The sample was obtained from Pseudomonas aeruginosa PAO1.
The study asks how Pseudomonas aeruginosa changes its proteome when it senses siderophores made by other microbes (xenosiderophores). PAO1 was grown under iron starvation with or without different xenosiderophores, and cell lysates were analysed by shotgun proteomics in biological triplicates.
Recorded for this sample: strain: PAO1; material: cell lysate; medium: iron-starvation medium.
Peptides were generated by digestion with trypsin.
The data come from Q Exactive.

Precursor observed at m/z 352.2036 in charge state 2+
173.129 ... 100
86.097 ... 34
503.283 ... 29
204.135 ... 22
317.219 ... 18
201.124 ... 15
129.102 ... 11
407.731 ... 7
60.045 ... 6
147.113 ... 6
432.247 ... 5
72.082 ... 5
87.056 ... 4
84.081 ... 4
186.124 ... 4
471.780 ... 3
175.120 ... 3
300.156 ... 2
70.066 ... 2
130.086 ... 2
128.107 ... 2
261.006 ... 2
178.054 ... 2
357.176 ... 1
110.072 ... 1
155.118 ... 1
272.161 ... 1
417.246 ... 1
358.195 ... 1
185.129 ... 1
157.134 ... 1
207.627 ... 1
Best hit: SLADIGK
Estimated confidence: firm
Competing matches: nothing close
Mods: none
Formula: C30H54N8O11
Calculated monoisotopic mass: 702.3912 Da
Organism: Pseudomonas aeruginosa
Order taken from the database: S1-L2
Interpreted peaks:
173.13  a2
86.10  imm. L/I
503.28  y5
204.14  y2
317.22  y3
201.12  b2
129.10  y1-H2O
60.05  a1
147.11  y1
432.25  y4
84.08  imm. K-NH3
186.12  y2-H2O
300.16  int LAD
130.09  y1-NH3
357.18  int ADIG
272.16  b3
185.13  int LA
157.13  int LA-CO